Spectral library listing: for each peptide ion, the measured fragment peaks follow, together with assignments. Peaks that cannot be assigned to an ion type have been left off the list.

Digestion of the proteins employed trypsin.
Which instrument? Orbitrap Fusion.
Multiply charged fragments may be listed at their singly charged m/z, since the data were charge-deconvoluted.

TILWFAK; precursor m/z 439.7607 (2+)
120.081	10	F immonium
129.102	3	y1-H2O+
130.087	5	y1-NH3+
147.113	11	y1+
187.144	100	a2+
215.139	13	b2+
218.151	15	y2+
300.172	15	LW internal
365.220	16	y3+
447.237	4	LWF internal
551.302	8	y4+
664.378	31	y5+
777.464	4	y6+
How sure: 0.99

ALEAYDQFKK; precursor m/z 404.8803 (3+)
101.071	6	Q immonium
102.055	13	E immonium
120.081	100	F immonium
129.102	72	y1-H2O+
130.087	31	y1-NH3+
136.076	100	Y immonium
147.113	46	y1+
157.134	93	a2+
185.129	20	b2+
275.208	7	y2+
505.750	9	y8-H2O++
550.339	7	y4+
665.361	28	y5+
828.422	12	y6+
899.461	8	y7+
How sure: 0.99

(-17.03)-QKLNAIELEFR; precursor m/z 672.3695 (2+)
101.071	5	Q immonium
102.055	4	E immonium
120.081	100	F immonium
175.118	8	y1+
240.134	15	b2+
299.171	7	LNA internal
322.186	10	y2+
335.205	13	b3-H2O+
353.218	12	b3+
450.232	12	b4-NH3+
564.314	4	y4+
585.305	22	b10++
693.352	11	y5+
806.432	8	y6+
877.470	3	y7+
How sure: 0.99

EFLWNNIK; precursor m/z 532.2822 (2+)
102.055	10	a1+
120.081	77	F immonium
129.102	12	y1-H2O+
130.086	8	y1-NH3+
147.113	24	y1+
159.092	75	W immonium
200.139	4	NI-CO internal
228.135	5	NI internal
229.093	21	NN internal
249.123	100	a2+
259.106	12	b2-H2O+
260.198	8	y2+
277.118	19	b2+
300.171	7	LW internal
301.129	22	WN internal
342.179	7	NNI internal
374.240	22	y3+
415.171	22	WNN internal
471.256	12	y4-NH3+
488.285	58	y4+
657.331	7	y5-NH3+
674.362	88	y5+
787.445	27	y6+
How sure: 0.99

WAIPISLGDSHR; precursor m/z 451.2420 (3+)
159.092	58	W immonium
175.119	28	y1+
183.150	100	IP-CO internal
211.144	38	IP internal
230.129	39	a2+
258.124	78	b2+
399.211	51	y3+
514.236	25	y4+
571.258	72	y5+
771.366	92	y7+
884.451	37	y8+
How sure: 0.99